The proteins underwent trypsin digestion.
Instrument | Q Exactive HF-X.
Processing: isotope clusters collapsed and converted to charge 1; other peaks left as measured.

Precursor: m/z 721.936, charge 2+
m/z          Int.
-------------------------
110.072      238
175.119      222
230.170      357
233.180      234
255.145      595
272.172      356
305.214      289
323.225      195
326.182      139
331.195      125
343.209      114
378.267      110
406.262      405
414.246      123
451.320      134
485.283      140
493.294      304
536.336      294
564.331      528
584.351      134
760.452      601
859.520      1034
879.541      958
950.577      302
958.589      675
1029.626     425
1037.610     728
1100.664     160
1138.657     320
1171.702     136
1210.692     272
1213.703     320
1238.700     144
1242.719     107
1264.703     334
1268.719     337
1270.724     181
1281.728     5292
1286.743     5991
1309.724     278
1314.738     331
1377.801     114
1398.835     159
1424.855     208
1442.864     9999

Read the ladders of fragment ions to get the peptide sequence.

The neutral mass calculated from the precursor m/z 721.936 and charge 2+ is 1441.857 Da.

From the C-terminus, the y series, with water plus one proton (19.018) as its origin:
y1 175.119: +156.101 = R
y2 272.172: +97.053 = P
y3 343.209: +71.037 = A
y4 414.246: +71.037 = A
y5 485.283: +71.037 = A
y6 584.351: +99.068 = V
y? 879.541: +295.190 = a stretch that the mass alone does not identify
y? 950.577: +71.036 = A
y? 1037.610: +87.033 = S
Beyond the last y ion, up to the whole peptide (MH+): 405.25 = T with the terminal +304.21

Reading from the N-terminal end, the b series starts at a proton (1.007):
b1 406.262: +405.255 = T with the terminal +304.21
b2 493.294: +87.032 = S
b3 564.331: +71.037 = A
b5 760.452: +196.121 = a gap (could be P + V, in either order)
b6 859.520: +99.068 = V
b7 958.589: +99.069 = V
b8 1029.626: +71.037 = A
b9 1100.664: +71.038 = A
b10 1171.702: +71.038 = A
MH+ minus water minus the last b ion: 253.15 = a gap (could be P + R, in either order)

What the steps support is (tmtpro)-TSA{196.121}VVAAAPR; they leave the rest open.

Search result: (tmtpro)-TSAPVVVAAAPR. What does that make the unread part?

196.121: PV, 196.121 by calculation
Total: 1441.858 Da calculated, 1441.857 Da from the precursor.

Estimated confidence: secure, 99%
Marked peaks: [(175.119, "y1"), (255.145, "y2-NH3"), (272.172, "y2"), (305.214, "intact tag"), (326.182, "y3-NH3"), (343.209, "y3"), (378.267, "a1"), (406.262, "b1"), (414.246, "y4"), (485.283, "y5"), (493.294, "b2"), (536.336, "a3"), (564.331, "b3"), (584.351, "y6"), (760.452, "b5"), (859.520, "b6"), (879.541, "y9"), (950.577, "y10"), (958.589, "b7"), (1029.626, "b8"), (1037.610, "y11"), (1100.664, "b9"), (1171.702, "b10"), (1442.864, "prec")]